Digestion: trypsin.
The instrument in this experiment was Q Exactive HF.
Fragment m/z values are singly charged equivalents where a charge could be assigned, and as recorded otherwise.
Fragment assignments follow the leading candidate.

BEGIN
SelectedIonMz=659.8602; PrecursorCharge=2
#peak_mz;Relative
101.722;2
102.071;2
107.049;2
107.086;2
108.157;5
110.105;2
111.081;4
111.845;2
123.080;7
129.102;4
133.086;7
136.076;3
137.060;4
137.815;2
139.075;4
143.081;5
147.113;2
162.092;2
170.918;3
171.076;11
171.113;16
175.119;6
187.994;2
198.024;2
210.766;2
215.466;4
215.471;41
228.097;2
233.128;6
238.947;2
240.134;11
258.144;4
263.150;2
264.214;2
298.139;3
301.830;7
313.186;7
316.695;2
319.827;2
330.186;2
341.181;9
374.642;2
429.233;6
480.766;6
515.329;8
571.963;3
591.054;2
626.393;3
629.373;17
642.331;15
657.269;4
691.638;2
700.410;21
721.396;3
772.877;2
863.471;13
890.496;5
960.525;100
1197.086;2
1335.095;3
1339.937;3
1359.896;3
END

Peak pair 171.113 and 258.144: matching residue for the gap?
The observed gap, 87.031, agrees with the residue mass of serine (S), 87.032.

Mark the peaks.
175.119: y1+; 515.329: y5+; 629.373: y6+; 700.410: y7+; 863.471: y8+; 960.525: y9+; 480.766: y9++; 171.113: b2+; 258.144: b3+; 240.134: b3-H2O+; 341.181: b4-H2O+; 136.076: Imm-Y

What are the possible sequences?
LGSTPYANGGLLR - 0.99